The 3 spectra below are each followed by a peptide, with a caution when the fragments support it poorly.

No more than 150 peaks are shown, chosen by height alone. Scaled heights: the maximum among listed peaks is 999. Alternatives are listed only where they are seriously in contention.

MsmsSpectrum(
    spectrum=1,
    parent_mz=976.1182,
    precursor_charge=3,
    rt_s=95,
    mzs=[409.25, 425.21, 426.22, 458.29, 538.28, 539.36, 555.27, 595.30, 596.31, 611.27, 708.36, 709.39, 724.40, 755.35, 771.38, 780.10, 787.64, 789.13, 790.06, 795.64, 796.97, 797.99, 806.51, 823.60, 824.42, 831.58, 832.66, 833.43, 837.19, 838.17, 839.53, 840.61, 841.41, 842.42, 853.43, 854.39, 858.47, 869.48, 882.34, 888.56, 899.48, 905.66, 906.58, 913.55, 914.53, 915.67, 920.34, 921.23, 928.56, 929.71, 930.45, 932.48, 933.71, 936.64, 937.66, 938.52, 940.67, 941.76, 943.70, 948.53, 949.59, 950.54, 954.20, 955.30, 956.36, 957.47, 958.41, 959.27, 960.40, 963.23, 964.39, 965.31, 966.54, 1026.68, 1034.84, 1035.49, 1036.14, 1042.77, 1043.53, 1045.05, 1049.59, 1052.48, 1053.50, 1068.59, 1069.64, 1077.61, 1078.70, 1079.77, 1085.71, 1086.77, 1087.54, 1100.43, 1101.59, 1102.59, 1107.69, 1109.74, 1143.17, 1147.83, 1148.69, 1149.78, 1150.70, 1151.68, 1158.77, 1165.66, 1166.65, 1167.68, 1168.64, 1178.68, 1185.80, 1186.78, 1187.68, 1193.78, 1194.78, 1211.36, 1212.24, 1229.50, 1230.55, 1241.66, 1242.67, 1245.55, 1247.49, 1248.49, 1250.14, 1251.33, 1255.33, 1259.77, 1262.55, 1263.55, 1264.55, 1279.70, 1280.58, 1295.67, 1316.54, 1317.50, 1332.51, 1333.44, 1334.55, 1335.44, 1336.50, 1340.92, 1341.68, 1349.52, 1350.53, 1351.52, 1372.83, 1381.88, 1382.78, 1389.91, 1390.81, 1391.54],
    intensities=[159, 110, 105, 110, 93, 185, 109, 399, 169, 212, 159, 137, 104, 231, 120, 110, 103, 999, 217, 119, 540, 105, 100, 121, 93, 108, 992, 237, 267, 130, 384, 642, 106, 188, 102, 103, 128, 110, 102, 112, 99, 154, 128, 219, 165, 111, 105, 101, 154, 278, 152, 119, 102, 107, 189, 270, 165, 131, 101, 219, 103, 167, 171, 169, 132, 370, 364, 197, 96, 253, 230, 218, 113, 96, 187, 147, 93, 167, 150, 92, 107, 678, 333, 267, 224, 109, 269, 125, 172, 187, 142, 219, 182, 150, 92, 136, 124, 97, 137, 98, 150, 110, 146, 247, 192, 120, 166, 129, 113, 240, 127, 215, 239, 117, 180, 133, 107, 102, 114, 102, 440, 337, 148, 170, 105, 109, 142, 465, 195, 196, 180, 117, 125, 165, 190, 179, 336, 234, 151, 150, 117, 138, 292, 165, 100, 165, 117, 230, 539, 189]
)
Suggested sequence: FDYLSESGSNFSP[+15.9949]SLNLSQELGEYVK (leaning, 70%)
Interpreted peaks:
* 1052.48 = y9
* 840.61 = y15++
* 796.97 = y14++
* 1390.81 = b25++
* 1247.49 = b11
* 595.30 = y5
* 1248.49 = b11 M+1
* 1334.55 = b12
* 1053.50 = y9 M+1
* 1165.66 = y10
* 1335.44 = b12 M+1
* 755.35 = b6
* 1100.43 = b10
* 1279.70 = y11
* 842.42 = b7
* 1101.59 = b10 M+1
* 1280.58 = y11 M+1
* 1251.33 = y23++
* 596.31 = y5 M+1
* 1317.50 = b12-NH3
* 409.25 = y3
* 708.36 = y6
* 1035.49 = y9-NH3
* 1229.50 = b11-H2O
* 1316.54 = b12-H2O
* 1259.77 = b23++
* 1230.55 = b11-H2O M+1
* 724.40 = b13++
* 538.28 = y4

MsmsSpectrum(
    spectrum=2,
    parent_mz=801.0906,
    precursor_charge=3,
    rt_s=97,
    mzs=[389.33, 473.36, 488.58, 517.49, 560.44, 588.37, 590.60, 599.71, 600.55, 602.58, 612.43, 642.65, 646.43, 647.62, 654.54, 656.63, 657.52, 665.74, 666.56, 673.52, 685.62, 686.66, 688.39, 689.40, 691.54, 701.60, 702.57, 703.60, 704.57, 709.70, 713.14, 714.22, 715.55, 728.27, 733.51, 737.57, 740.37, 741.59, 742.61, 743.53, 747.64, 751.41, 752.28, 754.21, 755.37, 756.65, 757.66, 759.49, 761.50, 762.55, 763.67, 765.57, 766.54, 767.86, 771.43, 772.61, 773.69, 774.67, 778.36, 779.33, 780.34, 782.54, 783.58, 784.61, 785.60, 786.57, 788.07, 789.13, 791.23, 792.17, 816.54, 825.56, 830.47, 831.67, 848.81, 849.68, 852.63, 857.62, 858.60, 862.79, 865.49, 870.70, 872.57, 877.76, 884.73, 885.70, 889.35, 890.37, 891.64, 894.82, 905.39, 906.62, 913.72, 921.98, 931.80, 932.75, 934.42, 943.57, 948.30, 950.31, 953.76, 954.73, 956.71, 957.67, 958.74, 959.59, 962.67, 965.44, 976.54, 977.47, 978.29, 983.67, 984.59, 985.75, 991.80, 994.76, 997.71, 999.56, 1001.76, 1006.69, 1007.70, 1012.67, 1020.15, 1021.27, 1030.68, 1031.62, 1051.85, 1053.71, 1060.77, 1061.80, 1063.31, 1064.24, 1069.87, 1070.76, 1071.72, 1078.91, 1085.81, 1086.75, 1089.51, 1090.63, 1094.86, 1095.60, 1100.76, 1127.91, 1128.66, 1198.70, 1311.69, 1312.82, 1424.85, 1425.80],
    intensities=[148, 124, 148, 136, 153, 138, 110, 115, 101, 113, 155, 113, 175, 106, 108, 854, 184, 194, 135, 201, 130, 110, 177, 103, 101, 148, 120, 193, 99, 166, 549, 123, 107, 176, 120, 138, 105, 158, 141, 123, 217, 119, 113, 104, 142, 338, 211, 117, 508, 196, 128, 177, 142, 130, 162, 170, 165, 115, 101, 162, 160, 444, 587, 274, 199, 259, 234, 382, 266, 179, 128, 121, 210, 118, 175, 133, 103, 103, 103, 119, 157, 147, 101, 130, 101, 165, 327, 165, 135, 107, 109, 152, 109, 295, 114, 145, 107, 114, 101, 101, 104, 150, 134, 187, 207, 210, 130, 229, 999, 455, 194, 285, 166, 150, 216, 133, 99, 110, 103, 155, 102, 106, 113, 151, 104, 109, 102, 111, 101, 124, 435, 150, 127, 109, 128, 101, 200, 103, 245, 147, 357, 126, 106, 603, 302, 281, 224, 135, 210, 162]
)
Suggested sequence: LVSLAQEEISQLLSQDEQLEK via the M+1 peak (fairly confident, 90%)
PTMs: none
Chemical formula: C103H174N26O39
Intensity explained: 34%
Interpreted peaks:
* 976.54 = y8
* 656.63 = b12++
* 1127.91 = b20++
* 713.14 = b13++
* 761.50 = y6
* 977.47 = y8 M+1
* 1063.31 = b19++
* 1094.86 = y19++
* 756.65 = b14++
* 889.35 = y7
* 983.67 = b9
* 1198.70 = b11
* 1089.51 = y9
* 1311.69 = b12
* 1424.85 = b13
* 830.47 = y14++
* 762.55 = y6 M+1
* 646.43 = y5
* 984.59 = b9 M+1
* 709.70 = y12++
* 890.37 = y7 M+1
* 1425.80 = b13 M+1
* 741.59 = b7
* 612.43 = b6
* 1006.69 = b18++
* 389.33 = y3
* 1090.63 = y9 M+1
* 517.49 = y4
* 1312.82 = b12 M+1
* 994.76 = y17++

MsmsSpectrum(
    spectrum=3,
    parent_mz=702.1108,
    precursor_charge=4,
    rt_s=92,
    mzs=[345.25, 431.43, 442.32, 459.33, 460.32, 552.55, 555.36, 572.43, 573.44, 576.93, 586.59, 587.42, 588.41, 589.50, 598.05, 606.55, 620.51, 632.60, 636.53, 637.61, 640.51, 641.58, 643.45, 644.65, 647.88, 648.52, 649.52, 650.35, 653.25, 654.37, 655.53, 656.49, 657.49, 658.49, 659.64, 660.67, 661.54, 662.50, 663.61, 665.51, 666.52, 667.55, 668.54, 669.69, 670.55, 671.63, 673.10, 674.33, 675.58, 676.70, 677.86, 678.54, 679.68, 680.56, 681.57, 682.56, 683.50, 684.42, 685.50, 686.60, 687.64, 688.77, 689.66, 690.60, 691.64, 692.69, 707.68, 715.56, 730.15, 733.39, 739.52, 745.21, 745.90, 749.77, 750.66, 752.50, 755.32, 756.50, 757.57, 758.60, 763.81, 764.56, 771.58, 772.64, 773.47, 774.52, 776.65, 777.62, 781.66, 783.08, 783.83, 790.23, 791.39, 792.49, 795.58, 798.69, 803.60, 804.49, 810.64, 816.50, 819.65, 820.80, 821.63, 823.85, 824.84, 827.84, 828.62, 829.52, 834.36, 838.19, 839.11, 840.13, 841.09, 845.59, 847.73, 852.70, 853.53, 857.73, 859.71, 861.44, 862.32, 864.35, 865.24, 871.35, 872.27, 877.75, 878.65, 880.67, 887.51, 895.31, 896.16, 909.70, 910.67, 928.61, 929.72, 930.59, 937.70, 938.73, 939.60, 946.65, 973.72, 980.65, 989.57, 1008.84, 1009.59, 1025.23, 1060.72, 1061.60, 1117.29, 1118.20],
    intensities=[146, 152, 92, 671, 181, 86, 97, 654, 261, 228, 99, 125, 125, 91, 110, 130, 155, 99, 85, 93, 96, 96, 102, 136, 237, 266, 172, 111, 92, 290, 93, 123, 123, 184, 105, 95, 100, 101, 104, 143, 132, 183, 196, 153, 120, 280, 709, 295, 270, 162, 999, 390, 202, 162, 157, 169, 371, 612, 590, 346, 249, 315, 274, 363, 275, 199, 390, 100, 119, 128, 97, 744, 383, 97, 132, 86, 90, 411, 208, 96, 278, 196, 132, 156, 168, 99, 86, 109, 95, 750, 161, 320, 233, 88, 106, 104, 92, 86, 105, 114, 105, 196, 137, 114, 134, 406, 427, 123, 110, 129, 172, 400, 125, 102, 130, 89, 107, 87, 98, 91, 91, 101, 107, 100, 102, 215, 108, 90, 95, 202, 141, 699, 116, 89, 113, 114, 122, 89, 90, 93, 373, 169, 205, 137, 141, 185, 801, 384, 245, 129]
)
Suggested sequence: MN[+0.9840]IPVFHDDQHGTAIISTAAILNGLR (tentative, 40%); or MNIPVFHDDQHGTAIISTAAILNGLR via the M+1 peak (doubtful, 25%); or MNIPVFHDDQ[+0.9840]HGTAIISTAAILNGLR (doubtful, 15%); or MNIPVFHDDQHGTAIISTAAILN[+0.9840]GLR (doubtful, 10%)
Interpreted peaks (best match):
* 783.08 = b14++
* 459.33 = y4
* 572.43 = y5
* 685.50 = y6
* 756.50 = y7
* 707.68 = y14++
* 686.60 = y6 M+1
* 573.44 = y5 M+1
* 757.57 = y7 M+1
* 460.32 = y4 M+1
* 345.25 = y3
* 939.60 = b17++
* 928.61 = y9

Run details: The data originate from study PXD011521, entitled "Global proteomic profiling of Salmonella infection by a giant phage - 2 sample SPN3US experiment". Cells pelleted and boiled in SDS buffer; SDS-PAGE with six gel slices per lane; TCEP reduction, iodoacetamide alkylation, trypsin digestion; label-free HPLC-ESI-MS/MS on an LTQ Orbitrap Velos Pro. The proteins were cleaved with trypsin. Acquisition was done on LTQ Orbitrap Velos. Fragment tolerance: 0.5 m/z.